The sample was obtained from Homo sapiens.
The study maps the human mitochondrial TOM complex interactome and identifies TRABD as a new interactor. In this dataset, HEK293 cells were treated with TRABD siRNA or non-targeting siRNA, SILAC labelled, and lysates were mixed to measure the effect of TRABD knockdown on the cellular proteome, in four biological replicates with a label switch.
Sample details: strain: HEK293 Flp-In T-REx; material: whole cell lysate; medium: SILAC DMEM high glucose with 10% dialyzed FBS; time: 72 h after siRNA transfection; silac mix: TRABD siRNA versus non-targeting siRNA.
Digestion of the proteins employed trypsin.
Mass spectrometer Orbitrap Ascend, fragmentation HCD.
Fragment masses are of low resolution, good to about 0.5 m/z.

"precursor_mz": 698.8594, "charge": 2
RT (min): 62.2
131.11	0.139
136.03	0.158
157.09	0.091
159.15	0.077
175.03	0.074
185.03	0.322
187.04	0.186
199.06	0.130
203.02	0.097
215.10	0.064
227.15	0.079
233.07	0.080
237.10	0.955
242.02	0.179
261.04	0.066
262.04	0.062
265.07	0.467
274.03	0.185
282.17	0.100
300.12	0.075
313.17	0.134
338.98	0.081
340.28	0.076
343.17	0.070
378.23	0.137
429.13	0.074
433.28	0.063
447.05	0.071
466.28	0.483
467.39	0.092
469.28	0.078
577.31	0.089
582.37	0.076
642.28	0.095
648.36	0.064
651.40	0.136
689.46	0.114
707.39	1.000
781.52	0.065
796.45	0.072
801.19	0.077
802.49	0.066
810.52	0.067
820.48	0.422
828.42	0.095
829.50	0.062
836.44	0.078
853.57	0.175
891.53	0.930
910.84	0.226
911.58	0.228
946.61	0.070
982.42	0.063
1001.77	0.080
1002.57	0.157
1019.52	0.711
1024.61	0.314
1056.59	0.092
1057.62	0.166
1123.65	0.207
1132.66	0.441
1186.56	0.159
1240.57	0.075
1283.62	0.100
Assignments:
- y1 +R[+10.0083], 185.03
- y2 +D, 300.12
- y5 +PYF, 707.39
- y6 +L, 820.48
- y7 +A, 891.53
- y8 +Q, 1019.52
- y9 +L, 1132.66
- y10++ +Y, 648.36
- b2 +TY, 265.07
- b3 +L, 378.23
- b5 +QA, 577.31
- y2-H2O, 282.17
- y6-H2O, 802.49
- y8-NH3, 1002.57
- a2, 237.10
- imm(Y), 136.03
Top hit: TYLQALPYFDR[+10.0083] [confident, 99%]
Modified residues: a heavy SILAC label on R11
Chemical formula: C60[13C]6H95N11[15N]4O18
Monoisotopic mass: 1395.7062 Da
Intensity explained: 52%
Backbone bonds with an ion: 8 of 10